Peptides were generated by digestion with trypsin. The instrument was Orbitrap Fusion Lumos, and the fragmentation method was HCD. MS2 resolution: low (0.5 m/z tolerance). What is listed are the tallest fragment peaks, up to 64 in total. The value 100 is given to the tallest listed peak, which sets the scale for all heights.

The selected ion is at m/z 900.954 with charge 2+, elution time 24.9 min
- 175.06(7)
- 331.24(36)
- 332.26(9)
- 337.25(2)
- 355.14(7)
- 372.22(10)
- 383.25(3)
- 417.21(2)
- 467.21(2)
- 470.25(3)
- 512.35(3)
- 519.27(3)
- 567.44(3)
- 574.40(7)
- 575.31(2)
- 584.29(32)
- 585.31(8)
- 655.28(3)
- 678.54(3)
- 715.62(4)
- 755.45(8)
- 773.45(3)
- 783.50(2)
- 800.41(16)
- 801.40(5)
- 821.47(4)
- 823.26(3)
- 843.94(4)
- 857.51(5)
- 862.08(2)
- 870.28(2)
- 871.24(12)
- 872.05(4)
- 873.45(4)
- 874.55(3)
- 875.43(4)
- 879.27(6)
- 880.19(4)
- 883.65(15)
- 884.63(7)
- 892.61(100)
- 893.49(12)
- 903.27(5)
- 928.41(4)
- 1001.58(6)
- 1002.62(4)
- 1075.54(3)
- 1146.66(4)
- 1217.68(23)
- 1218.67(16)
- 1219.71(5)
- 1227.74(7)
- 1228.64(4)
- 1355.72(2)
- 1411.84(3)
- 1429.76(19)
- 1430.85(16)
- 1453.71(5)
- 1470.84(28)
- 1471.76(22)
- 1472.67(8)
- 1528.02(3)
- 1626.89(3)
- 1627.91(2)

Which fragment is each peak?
{"175.06": "y1", "331.24": "y3", "355.14": "b3-NH3", "372.22": "b3", "567.44": "b5-NH3", "574.40": "y5", "575.31": "y5 13C", "584.29": "b5", "585.31": "b5 13C", "655.28": "b6", "715.62": "y13(2+)", "783.50": "y7-NH3", "800.41": "y7", "801.40": "y7 13C", "843.94": "y15(2+)", "873.45": "b8", "874.55": "b8 13C", "1001.58": "b9", "1002.62": "b9 13C", "1075.54": "y9", "1146.66": "y10", "1217.68": "y11", "1218.67": "y11 13C", "1227.74": "b11", "1228.64": "b11 13C", "1355.72": "b12", "1411.84": "y13-H2O", "1429.76": "y13", "1430.85": "y13 13C", "1453.71": "b13-NH3", "1470.84": "b13", "1471.76": "b13 13C", "1626.89": "b15", "1627.91": "b15 13C"}

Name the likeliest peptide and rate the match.
NTRPDAAFKPEQDGVR
Certainty: 0.99

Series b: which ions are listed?
b3, b5, b6, b8, b9, b11, b12, b13 and b15.

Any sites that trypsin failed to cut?
No missed cleavages.

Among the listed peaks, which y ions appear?
y1, y3, y5, y7, y9, y10, y11, y13 and y15.

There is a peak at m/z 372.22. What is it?
m/z 372.22 is labelled b3, which refers to the first 3 residues (NTR), charge 1+.